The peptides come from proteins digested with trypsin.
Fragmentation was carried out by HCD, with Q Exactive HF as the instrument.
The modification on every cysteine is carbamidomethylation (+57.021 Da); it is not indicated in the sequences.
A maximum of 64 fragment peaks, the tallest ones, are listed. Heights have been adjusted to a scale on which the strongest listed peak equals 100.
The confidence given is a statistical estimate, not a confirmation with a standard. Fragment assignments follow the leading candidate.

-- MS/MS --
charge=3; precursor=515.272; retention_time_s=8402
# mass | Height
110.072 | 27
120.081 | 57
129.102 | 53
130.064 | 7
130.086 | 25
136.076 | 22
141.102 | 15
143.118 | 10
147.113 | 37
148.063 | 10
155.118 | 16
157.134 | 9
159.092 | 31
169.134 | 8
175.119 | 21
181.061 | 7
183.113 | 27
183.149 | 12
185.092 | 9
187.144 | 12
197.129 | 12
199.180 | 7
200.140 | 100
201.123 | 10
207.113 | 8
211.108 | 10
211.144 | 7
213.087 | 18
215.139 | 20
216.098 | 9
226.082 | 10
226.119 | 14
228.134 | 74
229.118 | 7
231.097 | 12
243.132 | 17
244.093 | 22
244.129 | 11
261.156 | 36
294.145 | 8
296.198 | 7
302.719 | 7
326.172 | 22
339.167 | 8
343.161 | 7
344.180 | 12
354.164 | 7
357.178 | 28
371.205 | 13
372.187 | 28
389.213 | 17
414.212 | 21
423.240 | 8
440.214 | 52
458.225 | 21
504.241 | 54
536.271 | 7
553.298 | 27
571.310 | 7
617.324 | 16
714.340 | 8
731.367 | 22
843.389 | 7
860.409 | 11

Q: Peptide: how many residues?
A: It has 13 residues.

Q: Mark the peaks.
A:
y(1) +K 147.113
y(2) +N 261.156
y(3) +Q 389.213
y(4) +D 504.241
y(5) +I 617.324
y(6) +N 731.367
y(7) +E 860.409
b(2) +NI 228.134
b(3) +E 357.178
b(4) +T 458.225
b(5) +I 571.310
y(1)-H2O 129.102
y(1)-NH3 130.086
y(2)-NH3 244.129
y(3)-H2O 371.205
y(3)-NH3 372.187
y(6)-NH3 714.340
y(7)-NH3 843.389
b(2)-NH3 211.108
b(3)-H2O 339.167
b(4)-H2O 440.214
b(5)-H2O 553.298
a(2) 200.140
internal TI-CO 187.144
internal TI-H2O 197.129
internal ID-CO 201.123
internal ET-H2O 213.087
internal TI 215.139
internal EN-CO 216.098
internal EN-H2O 226.082
internal ID 229.118
internal ET 231.097
internal IE 243.132
internal EN 244.093
internal IET-H2O 326.172
internal NID 343.161
internal IET 344.180

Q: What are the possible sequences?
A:
- NIETILENIDQNK (99%)

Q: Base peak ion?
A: The peak at m/z 200.140 is assigned to a(2), which represents the first 2 residues (NI), charge 1+, minus CO.

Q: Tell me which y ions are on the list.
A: y1, y2, y3, y4, y5, y6 and y7.

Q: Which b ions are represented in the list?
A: b2, b3, b4 and b5.

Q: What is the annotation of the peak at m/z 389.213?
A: The ion observed at m/z 389.213 is y(3). It represents the last 3 residues (QNK), charge 1+.